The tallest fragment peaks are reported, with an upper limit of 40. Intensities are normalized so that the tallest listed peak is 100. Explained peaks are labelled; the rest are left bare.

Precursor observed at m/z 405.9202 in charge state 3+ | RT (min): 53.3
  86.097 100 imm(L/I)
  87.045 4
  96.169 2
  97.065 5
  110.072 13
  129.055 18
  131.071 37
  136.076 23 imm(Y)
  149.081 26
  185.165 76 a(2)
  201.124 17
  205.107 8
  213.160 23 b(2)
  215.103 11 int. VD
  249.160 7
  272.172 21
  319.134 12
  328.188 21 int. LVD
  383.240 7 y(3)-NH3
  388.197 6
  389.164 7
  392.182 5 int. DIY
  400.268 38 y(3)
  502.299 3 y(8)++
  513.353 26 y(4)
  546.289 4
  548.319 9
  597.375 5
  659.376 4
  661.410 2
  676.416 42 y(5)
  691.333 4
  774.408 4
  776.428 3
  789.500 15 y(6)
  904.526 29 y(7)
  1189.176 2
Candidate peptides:
1. VLVDIYIPRK, near certain
Mods: none | Theoretical neutral mass: 1214.7387 Da | Mass error: +0.1 ppm | Intensity explained: 66% | Cleavages seen: 6 of 9 | Protein: 40S ribosomal protein S21 (PF3D7_1144000, Q8IHS5) | Position in protein: 7-16 | Taxon: Plasmodium falciparum | Observed mass: 1214.739 Da

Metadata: Organism: Plasmodium falciparum 3D7. The sample: strain: 3D7. Protease for the digest: trypsin. The peptide ions were fragmented by HCD; the mass spectrometer was Q Exactive HF-X.